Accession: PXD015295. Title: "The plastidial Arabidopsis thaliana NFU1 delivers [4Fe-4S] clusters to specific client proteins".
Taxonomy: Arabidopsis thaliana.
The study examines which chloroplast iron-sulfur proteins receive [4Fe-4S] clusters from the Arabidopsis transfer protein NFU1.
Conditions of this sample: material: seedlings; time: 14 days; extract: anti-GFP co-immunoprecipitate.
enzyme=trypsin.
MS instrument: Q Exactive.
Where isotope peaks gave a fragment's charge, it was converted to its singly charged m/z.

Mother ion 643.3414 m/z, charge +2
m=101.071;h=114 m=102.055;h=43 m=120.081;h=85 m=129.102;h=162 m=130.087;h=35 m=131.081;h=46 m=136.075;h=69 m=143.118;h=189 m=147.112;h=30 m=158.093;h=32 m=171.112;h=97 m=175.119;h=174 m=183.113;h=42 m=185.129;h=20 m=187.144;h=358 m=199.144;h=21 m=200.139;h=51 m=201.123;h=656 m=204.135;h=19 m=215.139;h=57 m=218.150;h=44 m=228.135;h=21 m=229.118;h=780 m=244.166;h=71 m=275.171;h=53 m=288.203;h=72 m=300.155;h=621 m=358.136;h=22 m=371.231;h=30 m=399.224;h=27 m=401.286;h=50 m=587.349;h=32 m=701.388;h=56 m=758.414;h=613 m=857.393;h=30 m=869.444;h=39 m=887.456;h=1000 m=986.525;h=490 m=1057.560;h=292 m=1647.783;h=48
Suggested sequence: DLAVEGNE[+57.0215]IIR
Assignment confidence: 0.90
Mods: carbamidomethylation on E8 | Chemical formula: C54H92N16O20 | Calculated mass: 1284.6674 Da | Precursor error: +0.7 ppm | Share of listed intensity explained: 80% | Cleavages seen: 9 of 10 | Source protein: Ribulose bisphosphate carboxylase large chain (rbcL, O03042) | Residues: 436-446 | Residues whose order the peaks leave open: D1-L2
Fragment assignments: 175.119 = y1, 288.203 = y2, 401.286 = y3, 587.349 = y4, 701.388 = y5, 758.414 = y6, 887.456 = y7, 986.525 = y8, 1057.560 = y9, 229.118 = b2, 300.155 = b3, 399.224 = b4, 158.093 = y1-17, 869.444 = y7-18, 201.123 = a2, 371.231 = a4, 143.118 = int(AV-28), 171.112 = int(AV), 185.129 = int(LA), 358.136 = int(GNE[+57.0215]), 102.055 = immonium E